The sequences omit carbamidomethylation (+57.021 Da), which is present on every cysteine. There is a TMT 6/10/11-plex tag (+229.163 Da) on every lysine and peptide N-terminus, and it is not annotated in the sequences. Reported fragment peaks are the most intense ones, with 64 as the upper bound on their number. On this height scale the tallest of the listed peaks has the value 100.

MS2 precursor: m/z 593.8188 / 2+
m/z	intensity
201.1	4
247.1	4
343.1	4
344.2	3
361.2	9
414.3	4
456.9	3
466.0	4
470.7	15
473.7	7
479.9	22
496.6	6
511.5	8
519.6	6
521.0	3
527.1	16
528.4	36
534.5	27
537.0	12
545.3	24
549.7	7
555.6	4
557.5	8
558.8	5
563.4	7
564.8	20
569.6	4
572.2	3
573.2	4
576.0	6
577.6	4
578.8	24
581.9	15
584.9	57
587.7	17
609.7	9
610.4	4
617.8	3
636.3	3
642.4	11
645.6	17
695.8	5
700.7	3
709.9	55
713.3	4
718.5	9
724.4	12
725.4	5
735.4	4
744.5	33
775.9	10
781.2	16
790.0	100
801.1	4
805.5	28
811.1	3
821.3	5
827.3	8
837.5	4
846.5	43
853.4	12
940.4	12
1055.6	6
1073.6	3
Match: EWPANLDL - 99%
Formula: C52[13C]4H84N11[15N]O16 | Theoretical neutral mass: 1185.6233 Da | Mass error: -0.2 ppm | Intensity explained: 17% | Backbone bonds with an ion: 4 of 7 | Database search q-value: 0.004 | From protein: Carbamoyl-phosphate synthase [ammonia], mitochondrial (Cps1, Q8C196) | Organism: Mus musculus | Neutral mass: 1185.623 Da | Termini: one end was not made by the enzyme | Order not shown by the fragments: E1-A4
Labelled peaks:
  584.9 precursor-H2O++
  545.3 b2+ or y5+
  527.1 b2-H2O+ or y5-H2O+
  940.4 b6+
  642.4 b3+ or y6+
  827.3 b5+
  1055.6 b7+
  713.3 b4+
  247.1 y2+

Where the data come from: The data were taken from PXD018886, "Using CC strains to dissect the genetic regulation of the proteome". Species sampled: Mus musculus. Sample conditions: material: liver; strain: Collaborative Cross inbred strains (mixed); mixed: 10 Collaborative Cross mice of both sexes plus pooled reference channel. The peptides come from proteins digested with trypsin. Acquired on Orbitrap Fusion Lumos with CID. Low-resolution MS/MS; allow 0.5 m/z on fragment masses.